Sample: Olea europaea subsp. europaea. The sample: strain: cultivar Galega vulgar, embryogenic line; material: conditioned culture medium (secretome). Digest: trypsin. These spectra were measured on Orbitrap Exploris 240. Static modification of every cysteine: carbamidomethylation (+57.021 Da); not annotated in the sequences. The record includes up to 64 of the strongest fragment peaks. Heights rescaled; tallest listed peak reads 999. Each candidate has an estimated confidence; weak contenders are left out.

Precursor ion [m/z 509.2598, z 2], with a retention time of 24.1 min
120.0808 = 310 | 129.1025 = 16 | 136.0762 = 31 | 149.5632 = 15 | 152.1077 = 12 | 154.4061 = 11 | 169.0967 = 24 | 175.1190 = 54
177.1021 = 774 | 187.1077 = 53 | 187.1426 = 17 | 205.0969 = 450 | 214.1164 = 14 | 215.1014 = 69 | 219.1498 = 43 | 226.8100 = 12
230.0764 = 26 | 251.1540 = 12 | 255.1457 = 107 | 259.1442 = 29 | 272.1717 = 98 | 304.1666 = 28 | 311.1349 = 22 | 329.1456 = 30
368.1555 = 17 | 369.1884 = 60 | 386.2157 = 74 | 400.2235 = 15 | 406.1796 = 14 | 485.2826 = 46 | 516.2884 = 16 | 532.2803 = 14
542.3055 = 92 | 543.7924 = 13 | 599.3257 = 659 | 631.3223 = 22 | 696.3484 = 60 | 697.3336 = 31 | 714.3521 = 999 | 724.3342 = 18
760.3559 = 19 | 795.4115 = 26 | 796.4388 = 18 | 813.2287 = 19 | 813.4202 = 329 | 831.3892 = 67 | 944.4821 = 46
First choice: GFVDGGVNPR (confidence 0.99)
Mods: none
Chemical formula: C44H68N14O14
Calculated monoisotopic mass: 1016.5039 Da
Error: +1.1 ppm
Bonds covered: 8 of 9
Protein match: Basic 7S globulin-like (OLEA9_A000462, A0A8S0VLB5)
Protein positions: 381-390
Neutral mass: 1016.505 Da
Termini: one end was not made by the enzyme
Residues whose order the peaks leave open: G1-F2
Assignments: {"714.3521": "y7", "177.1021": "a2", "599.3257": "y6", "205.0969": "b2", "813.4202": "y8", "120.0808": "imm F", "255.1457": "y2-17", "272.1717": "y2", "542.3055": "y5", "386.2157": "y3", "215.1014": "internal-VD", "369.1884": "y3-17", "696.3484": "y7-18", "175.1190": "y1", "187.1077": "internal-VD-28", "485.2826": "y4", "329.1456": "internal-VDGG", "304.1666": "b3", "230.0764": "internal-DGG", "795.4115": "y8-18", "214.1164": "internal-VN"}